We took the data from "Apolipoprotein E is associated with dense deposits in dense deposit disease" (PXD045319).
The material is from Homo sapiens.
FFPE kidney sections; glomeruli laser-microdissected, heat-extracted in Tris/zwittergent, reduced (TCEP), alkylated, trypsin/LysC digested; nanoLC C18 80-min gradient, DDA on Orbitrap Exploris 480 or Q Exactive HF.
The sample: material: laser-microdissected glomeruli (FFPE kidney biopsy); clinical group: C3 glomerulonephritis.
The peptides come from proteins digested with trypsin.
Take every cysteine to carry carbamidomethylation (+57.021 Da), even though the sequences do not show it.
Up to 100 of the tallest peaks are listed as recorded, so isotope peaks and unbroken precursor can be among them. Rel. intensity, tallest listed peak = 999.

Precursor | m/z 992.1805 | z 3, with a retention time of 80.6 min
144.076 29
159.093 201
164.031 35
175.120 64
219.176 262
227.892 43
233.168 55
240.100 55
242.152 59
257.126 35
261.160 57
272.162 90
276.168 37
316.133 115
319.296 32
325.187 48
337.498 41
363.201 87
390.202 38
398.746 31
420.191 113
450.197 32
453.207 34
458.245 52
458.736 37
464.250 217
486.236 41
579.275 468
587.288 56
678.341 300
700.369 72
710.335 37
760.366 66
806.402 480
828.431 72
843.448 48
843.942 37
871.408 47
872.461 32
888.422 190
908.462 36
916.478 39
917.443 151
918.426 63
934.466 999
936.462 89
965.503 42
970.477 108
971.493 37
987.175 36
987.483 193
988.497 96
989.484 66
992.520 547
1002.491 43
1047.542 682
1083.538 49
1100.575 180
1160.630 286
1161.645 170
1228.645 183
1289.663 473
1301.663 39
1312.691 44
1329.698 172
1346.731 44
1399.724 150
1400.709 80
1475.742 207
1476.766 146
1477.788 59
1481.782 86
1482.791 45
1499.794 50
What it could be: unassigned
Precursor neutral mass: 2973.520 Da